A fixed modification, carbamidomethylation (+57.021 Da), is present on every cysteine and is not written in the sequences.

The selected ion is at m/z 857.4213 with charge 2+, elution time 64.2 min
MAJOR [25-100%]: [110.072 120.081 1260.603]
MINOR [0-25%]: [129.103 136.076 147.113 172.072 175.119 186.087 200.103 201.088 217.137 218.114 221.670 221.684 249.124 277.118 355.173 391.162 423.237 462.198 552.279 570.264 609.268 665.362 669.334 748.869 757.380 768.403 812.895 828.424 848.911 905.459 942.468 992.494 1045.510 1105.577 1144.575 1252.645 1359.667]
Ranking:
- FENAFLSHVVSQHQA: 0.99
Molecular formula: C77H112N22O23; Theoretical neutral mass: 1712.8271 Da; Explained intensity: 57%; Backbone bonds with an ion: 12 of 14; Protein's organism: Homo sapiens; Precursor neutral mass: 1712.828 Da; Order not fixed by the main ion series: F1-E2, S11-Q12
Ions assigned:
218.114  y2
355.173  y3
570.264  y5
669.334  y6
768.403  y7
905.459  y8
992.494  y9
1105.577  y10
1252.645  y11
277.118  b2
391.162  b3
462.198  b4
609.268  b5
1045.510  b9
1144.575  b10
1359.667  b12
748.869  b13²⁺
812.895  b14²⁺
200.103  y2-H2O
201.088  y2-NH3
249.124  a2
848.911  precursor-NH3²⁺
186.087  internal NA
423.237  internal SHVV
110.072  immonium H
120.081  immonium F

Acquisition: Species of origin: Homo sapiens. Recorded for this sample: material: kidney tissue; method: LC-MS/MS, Q Exactive HF. Precursor fragmentation: HCD.